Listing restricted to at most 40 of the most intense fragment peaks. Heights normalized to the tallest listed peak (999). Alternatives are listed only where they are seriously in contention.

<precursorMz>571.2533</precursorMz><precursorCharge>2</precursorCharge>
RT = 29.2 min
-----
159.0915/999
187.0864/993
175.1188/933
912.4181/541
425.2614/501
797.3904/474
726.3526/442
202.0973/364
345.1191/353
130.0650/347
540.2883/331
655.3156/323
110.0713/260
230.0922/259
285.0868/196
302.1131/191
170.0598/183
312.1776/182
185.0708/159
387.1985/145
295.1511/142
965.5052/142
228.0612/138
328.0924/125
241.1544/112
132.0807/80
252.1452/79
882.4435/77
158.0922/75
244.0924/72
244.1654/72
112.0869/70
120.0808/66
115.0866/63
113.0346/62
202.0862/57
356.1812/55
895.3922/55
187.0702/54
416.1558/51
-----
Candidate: (carb)-WDAADDIHR - very high
Theoretical neutral mass: 1140.4948 Da
Error: -2.4 ppm
Matched intensity: 65%
Precursor neutral mass: 1140.492 Da
Ion assignments: 110.07 (H immonium), 112.09 (R-NH3 immonium), 158.09 (y1-NH3), 159.09 (W immonium), 175.12 (y1), 187.07 (DA internal), 202.10 (a1), 230.09 (b1), 295.15 (y2-NH3), 312.18 (y2), 345.12 (b2), 416.16 (b3), 425.26 (y3), 540.29 (y4), 655.32 (y5), 726.35 (y6), 797.39 (y7), 895.39 (y8-NH3), 912.42 (y8)

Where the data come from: Species of origin: Homo sapiens. Experimental condition: clinical group: histologically normal; time: adult; material: monocytes; extract: basic reversed-phase peptide fractionation; method: basic reversed-phase fractionation, LTQ Orbitrap Velos; fraction: 11. Proteins were subjected to digestion with trypsin. Tandem mass spectra were obtained by HCD.